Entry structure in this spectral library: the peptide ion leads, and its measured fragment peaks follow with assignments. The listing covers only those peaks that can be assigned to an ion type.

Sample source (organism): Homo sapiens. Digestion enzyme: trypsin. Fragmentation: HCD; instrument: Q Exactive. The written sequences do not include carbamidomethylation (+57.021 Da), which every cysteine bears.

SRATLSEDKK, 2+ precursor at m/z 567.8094
m=101.108 h=2 imm(K)
m=129.102 h=83 y1-H2O
m=130.086 h=19 y1-NH3
m=147.113 h=49 y1
m=227.113 h=4 b2-NH3
m=244.129 h=4 int. DK
m=257.197 h=9 y2-H2O
m=275.208 h=44 y2
m=390.235 h=9 y3
m=446.241 h=3 y8++
m=494.758 h=2 b9++
m=529.309 h=4 b5
m=558.805 h=23 prec-H2O++
m=616.340 h=8 b6
m=717.389 h=9 a7
m=745.383 h=26 b7
m=842.402 h=2 b8-H2O
m=860.409 h=100 b8
m=891.479 h=5 y8
m=988.503 h=35 b9
Posterior probability: 0.99

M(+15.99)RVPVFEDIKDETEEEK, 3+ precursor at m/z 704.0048
m=102.055 h=20 imm(E)
m=120.081 h=40 imm(F)
m=129.102 h=100 y1-H2O
m=130.086 h=23 y1-NH3
m=147.113 h=30 y1
m=258.145 h=25 y2-H2O
m=276.155 h=26 y2
m=392.144 h=11 int. FED
m=403.212 h=20 b3
m=504.230 h=31 y8++
m=535.333 h=9 b5-CH4SO
m=560.771 h=40 y9++
m=599.332 h=53 b5
m=635.286 h=11 y5
m=682.401 h=9 b6-CH4SO
m=682.672 h=36 prec-CH4SO+++
m=746.399 h=19 b6
m=764.329 h=18 y6
m=854.399 h=11 y14++
m=861.344 h=9 y7-H2O
m=875.443 h=12 b7
m=879.356 h=79 y7
m=926.470 h=56 b8-CH4SO
m=990.469 h=92 b8
m=1007.450 h=49 y8
m=1039.552 h=11 b9-CH4SO
m=1103.553 h=25 b9
m=1235.557 h=12 y10
m=1364.611 h=9 y11
Posterior probability: 0.99